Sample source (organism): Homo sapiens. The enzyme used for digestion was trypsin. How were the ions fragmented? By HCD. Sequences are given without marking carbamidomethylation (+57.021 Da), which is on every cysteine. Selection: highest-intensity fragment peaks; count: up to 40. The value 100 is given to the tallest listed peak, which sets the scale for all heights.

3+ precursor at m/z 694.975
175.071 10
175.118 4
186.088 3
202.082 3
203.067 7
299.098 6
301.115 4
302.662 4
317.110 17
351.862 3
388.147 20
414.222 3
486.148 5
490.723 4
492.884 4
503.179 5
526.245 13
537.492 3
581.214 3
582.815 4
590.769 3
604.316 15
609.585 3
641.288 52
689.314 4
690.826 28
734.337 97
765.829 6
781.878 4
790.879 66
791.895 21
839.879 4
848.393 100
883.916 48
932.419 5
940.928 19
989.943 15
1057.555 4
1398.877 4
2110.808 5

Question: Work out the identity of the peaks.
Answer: 175.118 -> y1+ +R | 604.316 -> y5+ | 302.662 -> y5++ | 490.723 -> y9++ | 526.245 -> y10++ +A | 590.769 -> y11++ +E | 641.288 -> y12++ +T | 690.826 -> y13++ +V | 734.337 -> y14++ +S | 790.879 -> y15++ +L | 848.393 -> y16++ +D | 883.916 -> y17++ +A | 940.928 -> y18++ +N | 203.067 -> b2+ +DS | 317.110 -> b3+ +N | 388.147 -> b4+ +A | 503.179 -> b5+ +D | 781.878 -> y15-H2O++ | 839.879 -> y16-NH3++ | 932.419 -> y18-NH3++ | 299.098 -> b3-H2O+ | 486.148 -> b5-NH3+ | 175.071 -> a2+ | 689.314 -> parent-NH3+++ | 186.088 -> NA internal | 202.082 -> SN internal | 301.115 -> NAD internal

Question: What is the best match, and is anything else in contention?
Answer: DSNADLSVTEASSSDSRGER [confident]

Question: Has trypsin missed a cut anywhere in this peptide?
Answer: Yes, 1; the enzyme did not cut after R17.

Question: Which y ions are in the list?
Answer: y1, y5, y9, y10, y11, y12, y13, y14, y15, y16, y17 and y18.

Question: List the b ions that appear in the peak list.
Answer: b2, b3, b4 and b5.